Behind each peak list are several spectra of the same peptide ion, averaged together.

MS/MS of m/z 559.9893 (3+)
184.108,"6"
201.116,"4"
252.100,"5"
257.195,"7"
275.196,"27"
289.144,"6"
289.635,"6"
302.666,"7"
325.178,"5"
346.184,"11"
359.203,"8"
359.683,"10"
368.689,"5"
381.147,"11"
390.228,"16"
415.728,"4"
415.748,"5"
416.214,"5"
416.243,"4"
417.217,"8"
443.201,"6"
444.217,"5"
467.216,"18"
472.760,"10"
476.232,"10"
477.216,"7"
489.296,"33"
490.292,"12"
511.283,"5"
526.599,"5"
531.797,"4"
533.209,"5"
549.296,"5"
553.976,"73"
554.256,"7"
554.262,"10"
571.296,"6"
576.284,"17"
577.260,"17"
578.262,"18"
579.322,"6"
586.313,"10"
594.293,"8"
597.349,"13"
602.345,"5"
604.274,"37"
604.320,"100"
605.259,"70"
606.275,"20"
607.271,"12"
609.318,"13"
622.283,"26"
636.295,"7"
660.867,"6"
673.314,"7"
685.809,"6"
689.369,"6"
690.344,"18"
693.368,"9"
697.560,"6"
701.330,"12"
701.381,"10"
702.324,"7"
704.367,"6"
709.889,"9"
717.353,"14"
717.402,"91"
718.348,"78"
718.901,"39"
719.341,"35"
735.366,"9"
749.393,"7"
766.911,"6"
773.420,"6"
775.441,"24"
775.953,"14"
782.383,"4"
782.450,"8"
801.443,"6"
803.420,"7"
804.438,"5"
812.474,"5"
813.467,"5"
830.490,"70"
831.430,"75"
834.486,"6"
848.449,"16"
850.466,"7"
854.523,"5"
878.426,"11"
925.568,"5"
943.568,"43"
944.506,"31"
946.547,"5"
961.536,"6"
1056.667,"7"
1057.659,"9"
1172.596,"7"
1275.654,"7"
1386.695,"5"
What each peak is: y5 = 604.320, y6 = 717.402, b6-NH3 = 718.348, b7-NH3 = 831.430, prec-H2O+++ = 553.976, b5-NH3 = 605.259, y7 = 830.490, y8 = 943.568, y12++ = 718.901, b5-H2O = 604.274, b6-NH3 M+1 = 719.341, y4 = 489.296, b8-NH3 = 944.506, b5 = 622.283, y13++ = 775.441, b4-H2O = 467.216, y3 = 390.228, b7 = 848.449, y13++ M+1 = 775.953, b6-H2O = 717.353, y10++ = 597.349, y4 M+1 = 490.292, ENH internal = 381.147, b8-NH3++ = 472.760, y5-H2O = 586.313, y9 M+1 = 1057.659, b6 = 735.366, y12-H2O++ = 709.889, b12-H2O++ = 693.368, a5 = 594.293, y6++ = 359.203, y9 = 1056.667, y5++ = 302.666, b10-NH3 = 1172.596, y2-H2O = 257.195, y13-NH3++ = 766.911, b8 = 961.536, LDVD internal = 443.201, y7-H2O = 812.474, y8-H2O = 925.568, y7-NH3 = 813.467, b7-NH3++ = 416.214, b12-NH3 = 1386.695, y7++ = 415.748, y7++ M+1 = 416.243, b7-H2O++ = 415.728
Matches:
1. QLENHLLLLDVDKK (confidence 0.99)
Molecular formula: C75H128N20O23
Residues whose order the peaks leave open: E3-N4, D12-K14

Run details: Sampled organism(s): Zea mays. Peptide fragmentation: CID.